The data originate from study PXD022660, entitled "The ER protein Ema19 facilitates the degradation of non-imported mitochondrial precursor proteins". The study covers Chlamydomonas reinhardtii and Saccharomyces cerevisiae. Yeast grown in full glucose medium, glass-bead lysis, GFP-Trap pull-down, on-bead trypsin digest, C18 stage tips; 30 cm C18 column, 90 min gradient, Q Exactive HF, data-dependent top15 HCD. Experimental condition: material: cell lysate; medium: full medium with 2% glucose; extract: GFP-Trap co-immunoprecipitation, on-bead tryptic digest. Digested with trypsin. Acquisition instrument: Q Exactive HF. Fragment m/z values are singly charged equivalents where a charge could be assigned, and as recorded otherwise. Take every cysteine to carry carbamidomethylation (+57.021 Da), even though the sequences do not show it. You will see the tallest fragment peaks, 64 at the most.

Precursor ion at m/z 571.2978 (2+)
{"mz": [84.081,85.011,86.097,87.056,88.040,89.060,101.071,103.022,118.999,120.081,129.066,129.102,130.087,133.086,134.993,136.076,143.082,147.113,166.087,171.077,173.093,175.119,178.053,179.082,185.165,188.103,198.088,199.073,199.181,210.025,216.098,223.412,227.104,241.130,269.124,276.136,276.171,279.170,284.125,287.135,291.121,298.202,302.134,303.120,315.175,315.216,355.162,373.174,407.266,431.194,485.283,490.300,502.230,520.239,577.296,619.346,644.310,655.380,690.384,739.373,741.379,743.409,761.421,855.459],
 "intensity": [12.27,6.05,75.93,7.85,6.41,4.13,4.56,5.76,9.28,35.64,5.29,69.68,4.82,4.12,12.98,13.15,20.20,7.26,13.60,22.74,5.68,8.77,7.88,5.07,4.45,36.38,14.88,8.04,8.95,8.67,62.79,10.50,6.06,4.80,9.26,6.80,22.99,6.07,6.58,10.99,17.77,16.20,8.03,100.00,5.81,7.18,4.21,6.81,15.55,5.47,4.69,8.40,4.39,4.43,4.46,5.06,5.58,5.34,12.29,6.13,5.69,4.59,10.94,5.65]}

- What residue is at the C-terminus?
  That is phenylalanine (F).

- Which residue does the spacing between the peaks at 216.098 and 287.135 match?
  The match is alanine (A): gap 71.037, residue mass 71.037.

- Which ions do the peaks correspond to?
  166.09 (y1 +F), 279.17 (y2 +L), 407.27 (y3 +K), 655.38 (y5 +TF), 855.46 (y7 +AE), 216.10 (b2 +NT), 287.14 (b3 +A), 198.09 (b2-18), 199.07 (b2-17), 269.12 (b3-18), 87.06 (a1), 188.10 (a2), 284.13 (int. AET-18), 302.13 (int. AET), 373.17 (int. TAAE), 490.30 (int. TFKL), 84.08 (immonium K-17), 86.10 (immonium L/I), 120.08 (immonium F)

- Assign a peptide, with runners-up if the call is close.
  NTAAETFKLF
Conf.: confident, 99%
Other possibilities: none found

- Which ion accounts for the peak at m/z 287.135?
  Peak m/z 287.135 -> b3: the first 3 residues (NTA), charge 1+.

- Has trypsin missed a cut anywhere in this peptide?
  Missed cleavage count: 1; located after K8.